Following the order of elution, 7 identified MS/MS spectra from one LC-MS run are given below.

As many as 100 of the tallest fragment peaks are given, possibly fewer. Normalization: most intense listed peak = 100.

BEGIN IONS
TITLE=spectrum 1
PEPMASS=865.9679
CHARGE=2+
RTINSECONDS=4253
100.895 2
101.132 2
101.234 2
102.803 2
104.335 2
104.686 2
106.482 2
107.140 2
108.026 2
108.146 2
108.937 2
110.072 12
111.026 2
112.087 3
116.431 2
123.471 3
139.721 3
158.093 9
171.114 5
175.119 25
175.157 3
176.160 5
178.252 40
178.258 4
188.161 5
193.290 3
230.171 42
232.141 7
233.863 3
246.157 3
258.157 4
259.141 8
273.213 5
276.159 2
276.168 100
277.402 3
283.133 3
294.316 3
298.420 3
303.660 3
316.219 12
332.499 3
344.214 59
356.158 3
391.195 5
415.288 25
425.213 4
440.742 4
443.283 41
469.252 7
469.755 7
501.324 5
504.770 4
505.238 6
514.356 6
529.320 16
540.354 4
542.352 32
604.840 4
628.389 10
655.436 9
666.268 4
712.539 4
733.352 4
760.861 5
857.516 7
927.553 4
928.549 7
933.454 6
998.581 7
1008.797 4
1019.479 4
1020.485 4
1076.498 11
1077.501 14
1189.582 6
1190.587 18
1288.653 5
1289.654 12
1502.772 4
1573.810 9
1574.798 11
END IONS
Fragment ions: {"175.119": "y1", "276.168": "y2", "391.195": "y3", "505.238": "y4", "733.352": "y6", "1019.479": "y10", "1076.498": "y11", "1189.582": "y12", "1288.653": "y13", "344.214": "b1", "443.283": "b2", "542.352": "b3", "655.436": "b4", "927.553": "b8", "998.581": "b9", "158.093": "y1-NH3", "258.157": "y2-H2O", "259.141": "y2-NH3", "316.219": "a1", "415.288": "a2", "514.356": "a3", "171.114": "int IG", "112.087": "imm. R-NH3", "230.171": "whole tag", "1020.485": "y10 13C", "1077.501": "y11 13C"}
Candidates: {"(+229.16)-NVVIGSGAAVENDTR": "firm"}
Protein match: UDP-3-O-(3-hydroxymyristoyl)-like protein (Dhaf_4502, B8FWK5); Taxon: Desulfitobacterium hafniense

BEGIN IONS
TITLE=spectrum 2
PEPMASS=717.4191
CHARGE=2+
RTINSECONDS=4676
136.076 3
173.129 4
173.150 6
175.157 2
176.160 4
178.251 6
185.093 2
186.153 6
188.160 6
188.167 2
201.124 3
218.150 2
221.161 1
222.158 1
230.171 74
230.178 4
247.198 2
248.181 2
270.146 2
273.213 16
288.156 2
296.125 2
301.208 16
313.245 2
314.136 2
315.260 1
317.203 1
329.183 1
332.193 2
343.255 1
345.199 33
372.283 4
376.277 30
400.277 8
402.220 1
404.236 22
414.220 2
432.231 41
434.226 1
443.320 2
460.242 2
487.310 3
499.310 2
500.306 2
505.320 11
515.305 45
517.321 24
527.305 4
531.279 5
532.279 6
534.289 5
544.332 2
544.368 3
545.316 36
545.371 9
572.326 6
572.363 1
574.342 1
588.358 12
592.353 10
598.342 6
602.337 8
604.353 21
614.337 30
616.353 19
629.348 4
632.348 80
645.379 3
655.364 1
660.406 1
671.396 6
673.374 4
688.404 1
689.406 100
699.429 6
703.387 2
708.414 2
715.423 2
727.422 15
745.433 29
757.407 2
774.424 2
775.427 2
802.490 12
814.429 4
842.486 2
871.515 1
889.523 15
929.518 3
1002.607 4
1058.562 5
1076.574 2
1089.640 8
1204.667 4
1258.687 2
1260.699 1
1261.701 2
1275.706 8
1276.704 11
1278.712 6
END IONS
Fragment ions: {"376.277": "y1", "505.320": "y2", "592.353": "y3", "689.406": "y4", "802.490": "y5", "889.523": "y6", "1002.607": "y7", "1089.640": "y8", "345.199": "b1", "432.231": "b2", "545.316": "b3", "632.348": "b4", "745.433": "b5", "842.486": "b6", "929.518": "b7", "1058.562": "b8", "487.310": "y2-H2O", "574.342": "y3-H2O", "671.396": "y4-H2O", "871.515": "y6-H2O", "414.220": "b2-H2O", "527.305": "b3-H2O", "614.337": "b4-H2O", "727.422": "b5-H2O", "317.203": "a1", "404.236": "a2", "517.321": "a3", "604.353": "a4", "708.414": "precursor-H2O²⁺", "173.129": "int SL-CO", "185.093": "int PS", "201.124": "int SL", "270.146": "int SLS-H2O", "288.156": "int SLS", "296.125": "int PSE-H2O", "314.136": "int PSE", "230.171": "whole tag"}
Candidates: {"(+229.16)-DSLSLPSEK(+229.16)": "firm"}
Protein match: PEP-utilising protein mobile region (Dhaf_4241, B8FUH8); Taxon: Desulfitobacterium hafniense

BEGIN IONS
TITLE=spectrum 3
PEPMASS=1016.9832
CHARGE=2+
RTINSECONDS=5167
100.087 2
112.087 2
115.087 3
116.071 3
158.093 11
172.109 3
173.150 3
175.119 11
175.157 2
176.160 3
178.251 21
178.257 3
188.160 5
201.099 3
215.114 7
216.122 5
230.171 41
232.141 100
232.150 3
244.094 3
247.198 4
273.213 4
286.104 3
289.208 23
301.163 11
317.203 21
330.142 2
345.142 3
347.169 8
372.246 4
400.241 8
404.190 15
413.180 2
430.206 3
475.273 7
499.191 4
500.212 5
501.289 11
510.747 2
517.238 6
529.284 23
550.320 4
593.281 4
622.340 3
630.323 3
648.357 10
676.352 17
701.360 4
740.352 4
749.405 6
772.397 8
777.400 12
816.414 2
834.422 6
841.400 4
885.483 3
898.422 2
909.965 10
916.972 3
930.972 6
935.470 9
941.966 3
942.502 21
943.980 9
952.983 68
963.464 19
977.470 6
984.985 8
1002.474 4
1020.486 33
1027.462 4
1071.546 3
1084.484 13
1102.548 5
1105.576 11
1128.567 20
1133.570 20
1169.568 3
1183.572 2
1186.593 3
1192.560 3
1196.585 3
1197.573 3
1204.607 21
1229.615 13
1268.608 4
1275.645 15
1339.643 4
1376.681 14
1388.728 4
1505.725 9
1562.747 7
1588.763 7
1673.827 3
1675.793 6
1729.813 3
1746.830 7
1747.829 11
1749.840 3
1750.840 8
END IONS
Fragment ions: {"175.119": "y1", "232.141": "y2", "347.169": "y3", "1192.560": "y12", "317.203": "b1", "593.281": "b3", "740.352": "b4", "841.400": "b5", "898.422": "b6", "1027.462": "b7", "1084.484": "b8", "1197.573": "b9", "1268.608": "b10", "1339.643": "b11", "158.093": "y1-NH3", "215.114": "y2-NH3", "330.142": "y3-NH3", "430.206": "y4-CH4SO", "517.238": "y5-CH4SO", "630.323": "y6-CH4SO", "701.360": "y7-CH4SO", "772.397": "y8-CH4SO", "885.483": "y9-CH4SO", "942.502": "y10-CH4SO", "1071.546": "y11-CH4SO", "1128.567": "y12-CH4SO", "1229.615": "y13-CH4SO", "1376.681": "y14-CH4SO", "1505.725": "y15-CH4SO", "400.241": "b2-CH4SO", "529.284": "b3-CH4SO", "676.352": "b4-CH4SO", "777.400": "b5-CH4SO", "834.422": "b6-CH4SO", "963.464": "b7-CH4SO", "1020.486": "b8-CH4SO", "1133.570": "b9-CH4SO", "1204.607": "b10-CH4SO", "1275.645": "b11-CH4SO", "1388.728": "b12-CH4SO", "289.208": "a1", "1169.568": "a9", "984.985": "precursor-CH4SO²⁺", "244.094": "int GEG", "345.142": "int TGEG", "112.087": "imm. R-NH3", "230.171": "whole tag"}
Candidates: {"(+229.16)-SM(+15.99)EFTGEGIAALSM(+15.99)DGR": "firm"}
Protein match: 3-isopropylmalate dehydratase large subunit (leuC, Q24XT4); Taxon: Desulfitobacterium hafniense

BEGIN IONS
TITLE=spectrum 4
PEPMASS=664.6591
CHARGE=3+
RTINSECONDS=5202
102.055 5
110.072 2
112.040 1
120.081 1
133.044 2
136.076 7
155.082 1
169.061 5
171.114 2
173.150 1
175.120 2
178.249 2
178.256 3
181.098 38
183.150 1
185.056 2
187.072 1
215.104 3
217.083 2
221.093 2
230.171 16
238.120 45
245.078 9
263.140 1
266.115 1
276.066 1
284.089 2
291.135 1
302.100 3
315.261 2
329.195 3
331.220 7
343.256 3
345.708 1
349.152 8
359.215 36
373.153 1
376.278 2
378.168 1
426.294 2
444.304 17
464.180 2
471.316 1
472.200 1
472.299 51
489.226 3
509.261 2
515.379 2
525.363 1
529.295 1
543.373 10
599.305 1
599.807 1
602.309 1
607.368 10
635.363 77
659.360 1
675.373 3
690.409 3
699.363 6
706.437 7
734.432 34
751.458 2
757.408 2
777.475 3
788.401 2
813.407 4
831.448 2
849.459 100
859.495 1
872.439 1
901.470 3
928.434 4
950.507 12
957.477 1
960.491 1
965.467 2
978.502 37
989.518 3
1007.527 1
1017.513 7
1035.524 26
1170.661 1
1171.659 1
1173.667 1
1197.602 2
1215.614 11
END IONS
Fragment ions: {"175.120": "y1", "329.195": "y3", "489.226": "y4", "602.309": "y5", "699.363": "y6", "813.407": "y7", "928.434": "y8", "343.256": "b1", "444.304": "b2", "543.373": "b3", "690.409": "b4", "965.467": "b6", "472.200": "y4-NH3", "426.294": "b2-H2O", "525.363": "b3-H2O", "901.470": "b6-CH4SO", "315.261": "a1", "515.379": "a3", "133.044": "imm. C(cam)", "230.171": "whole tag"}
Candidates: {"(+229.16)-ITVM(+15.99)C(+57.02)DVDNPLC(+57.02)GPR": "good"}
Protein match: Glycerate kinase (Dhaf_3291, B8G2F9); Taxon: Desulfitobacterium hafniense

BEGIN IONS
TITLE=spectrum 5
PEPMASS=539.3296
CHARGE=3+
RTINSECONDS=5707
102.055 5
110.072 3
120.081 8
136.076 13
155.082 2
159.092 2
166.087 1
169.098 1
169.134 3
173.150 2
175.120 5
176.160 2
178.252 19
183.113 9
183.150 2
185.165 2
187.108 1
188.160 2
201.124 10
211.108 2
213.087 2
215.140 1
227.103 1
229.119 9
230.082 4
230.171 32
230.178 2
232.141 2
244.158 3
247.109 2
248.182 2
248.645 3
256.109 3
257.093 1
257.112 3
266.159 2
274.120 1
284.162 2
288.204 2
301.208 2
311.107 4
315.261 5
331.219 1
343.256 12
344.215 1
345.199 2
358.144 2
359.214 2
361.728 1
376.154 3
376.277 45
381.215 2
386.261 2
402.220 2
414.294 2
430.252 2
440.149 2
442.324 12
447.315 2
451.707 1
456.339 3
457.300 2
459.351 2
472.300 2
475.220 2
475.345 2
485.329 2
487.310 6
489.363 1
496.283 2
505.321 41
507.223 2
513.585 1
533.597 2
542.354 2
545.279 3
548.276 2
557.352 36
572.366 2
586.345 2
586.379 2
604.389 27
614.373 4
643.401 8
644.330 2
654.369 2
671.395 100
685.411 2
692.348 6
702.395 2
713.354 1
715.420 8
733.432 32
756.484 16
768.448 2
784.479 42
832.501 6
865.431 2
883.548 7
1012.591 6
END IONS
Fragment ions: {"376.277": "y1", "505.321": "y2", "604.389": "y3", "733.432": "y4", "832.501": "y5", "343.256": "b1", "442.324": "b2", "557.352": "b3", "671.395": "b4", "784.479": "b5", "883.548": "b6", "1012.591": "b7", "487.310": "y2-H2O", "244.158": "y2-H2O²⁺", "586.379": "y3-H2O", "715.420": "y4-H2O", "654.369": "b4-NH3", "315.261": "a1", "643.401": "a4", "756.484": "a5", "201.124": "int VE-CO", "211.108": "int VE-H2O", "229.119": "int VE", "102.055": "imm. E", "230.171": "whole tag"}
Candidates: {"(+229.16)-LVDNIVEVEK(+229.16)": "firm"}
Protein match: Transcriptional regulator, TetR family (Dhaf_3234, B8G1K0); Taxon: Desulfitobacterium hafniense

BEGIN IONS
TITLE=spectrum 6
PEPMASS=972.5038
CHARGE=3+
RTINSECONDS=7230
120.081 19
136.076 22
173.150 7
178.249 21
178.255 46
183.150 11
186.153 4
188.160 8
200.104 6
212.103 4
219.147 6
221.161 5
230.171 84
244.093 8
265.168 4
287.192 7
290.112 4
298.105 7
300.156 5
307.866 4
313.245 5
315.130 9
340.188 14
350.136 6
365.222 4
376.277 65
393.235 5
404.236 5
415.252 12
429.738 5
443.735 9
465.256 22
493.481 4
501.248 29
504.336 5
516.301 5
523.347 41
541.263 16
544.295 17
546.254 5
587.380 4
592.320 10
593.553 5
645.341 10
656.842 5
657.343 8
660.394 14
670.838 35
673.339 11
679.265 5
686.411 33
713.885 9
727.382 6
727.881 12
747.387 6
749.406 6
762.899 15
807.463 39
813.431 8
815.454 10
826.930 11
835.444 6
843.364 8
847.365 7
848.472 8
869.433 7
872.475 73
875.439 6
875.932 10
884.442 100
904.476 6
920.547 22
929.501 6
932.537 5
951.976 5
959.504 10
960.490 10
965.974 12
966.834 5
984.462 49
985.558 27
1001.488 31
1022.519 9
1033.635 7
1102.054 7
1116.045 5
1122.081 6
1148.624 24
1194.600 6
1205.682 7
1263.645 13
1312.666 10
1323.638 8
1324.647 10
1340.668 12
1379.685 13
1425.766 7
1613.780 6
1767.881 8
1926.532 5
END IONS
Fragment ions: {"376.277": "y1", "523.347": "y2", "686.411": "y3", "815.454": "y4", "872.475": "y5", "985.558": "y6", "1148.624": "y7", "1263.645": "y8", "1122.081": "y17²⁺", "287.192": "b1", "415.252": "b2", "544.295": "b3", "673.339": "b4", "443.735": "b6²⁺", "1001.488": "b7", "501.248": "b7²⁺", "1340.668": "b10", "670.838": "b10²⁺", "727.382": "b11²⁺", "762.899": "b12²⁺", "826.930": "b13²⁺", "1767.881": "b14", "884.442": "b14²⁺", "965.974": "b15²⁺", "1022.519": "b16²⁺", "869.433": "b6-NH3", "984.462": "b7-NH3", "541.263": "b8-NH3²⁺", "1194.600": "b9-NH3", "1323.638": "b10-NH3", "875.439": "b14-H2O²⁺", "875.932": "b14-NH3²⁺", "516.301": "a3", "645.341": "a4", "966.834": "precursor-NH3³⁺", "200.104": "int AQ", "244.093": "int QD", "300.156": "int IGE", "315.130": "int AQD", "340.188": "int PLE", "350.136": "int GEY", "120.081": "imm. F", "136.076": "imm. Y", "230.171": "whole tag", "1324.647": "b10-NH3 13C"}
Candidates: {"(+229.16)-GQEEGRDPLELAQDYIGEYFK(+229.16)": "firm"}
Protein match: Cysteine--tRNA ligase (cysS, B8G1U2); Taxon: Desulfitobacterium hafniense

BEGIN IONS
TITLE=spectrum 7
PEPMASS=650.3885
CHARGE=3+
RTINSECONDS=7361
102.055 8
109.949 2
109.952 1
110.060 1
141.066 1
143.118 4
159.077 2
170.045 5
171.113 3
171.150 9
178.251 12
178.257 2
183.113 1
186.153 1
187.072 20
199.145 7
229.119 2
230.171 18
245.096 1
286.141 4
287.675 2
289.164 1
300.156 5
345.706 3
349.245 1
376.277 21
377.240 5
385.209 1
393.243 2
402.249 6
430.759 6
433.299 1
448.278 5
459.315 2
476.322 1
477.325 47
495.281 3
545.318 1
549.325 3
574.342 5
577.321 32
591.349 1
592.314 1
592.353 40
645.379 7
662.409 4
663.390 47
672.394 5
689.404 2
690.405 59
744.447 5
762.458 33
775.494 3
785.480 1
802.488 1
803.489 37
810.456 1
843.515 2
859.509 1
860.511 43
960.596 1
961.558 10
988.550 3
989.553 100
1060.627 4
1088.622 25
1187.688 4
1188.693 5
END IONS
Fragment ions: {"376.277": "y1", "477.325": "y2", "592.353": "y3", "663.390": "y4", "762.458": "y5", "960.596": "y7", "545.318": "y8²⁺", "377.240": "b1", "448.278": "b2", "577.321": "b3", "690.405": "b4", "803.489": "b5", "860.511": "b6", "989.553": "b7", "1088.622": "b8", "1187.688": "b9", "459.315": "y2-H2O", "574.342": "y3-H2O", "287.675": "y3-H2O²⁺", "645.379": "y4-H2O", "744.447": "y5-H2O", "843.515": "y6-H2O", "672.394": "b4-H2O", "785.480": "b5-H2O", "349.245": "a1", "549.325": "a3", "662.409": "a4", "775.494": "a5", "961.558": "a7", "1060.627": "a8", "143.118": "int LG-CO", "159.077": "int GE-CO", "171.113": "int LG", "171.150": "int VV-CO", "187.072": "int GE", "199.145": "int VV", "229.119": "int EV", "286.141": "int GEV", "300.156": "int LGE", "385.209": "int GEVV", "102.055": "imm. E", "230.171": "whole tag", "1188.693": "b9 13C"}
Candidates: {"(+229.16)-FAELLGEVVVADTK(+229.16)": "firm"}
Protein match: Rubrerythrin (Dhaf_4567, B8FWS0); Taxon: Desulfitobacterium hafniense

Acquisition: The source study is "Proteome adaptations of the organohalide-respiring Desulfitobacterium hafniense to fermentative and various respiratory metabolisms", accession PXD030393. organism=Desulfitobacterium hafniense DCB-2. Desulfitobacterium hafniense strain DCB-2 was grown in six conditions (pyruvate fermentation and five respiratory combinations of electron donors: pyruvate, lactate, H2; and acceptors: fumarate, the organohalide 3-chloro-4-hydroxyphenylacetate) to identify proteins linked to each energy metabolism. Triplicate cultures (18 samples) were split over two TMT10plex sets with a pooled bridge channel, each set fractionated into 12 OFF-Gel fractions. The sample: strain: DCB-2; material: cells; extract: OFF-Gel peptide fraction; fraction: 01. The protease used was trypsin. Instrument: Orbitrap Fusion Lumos (fragmentation by HCD).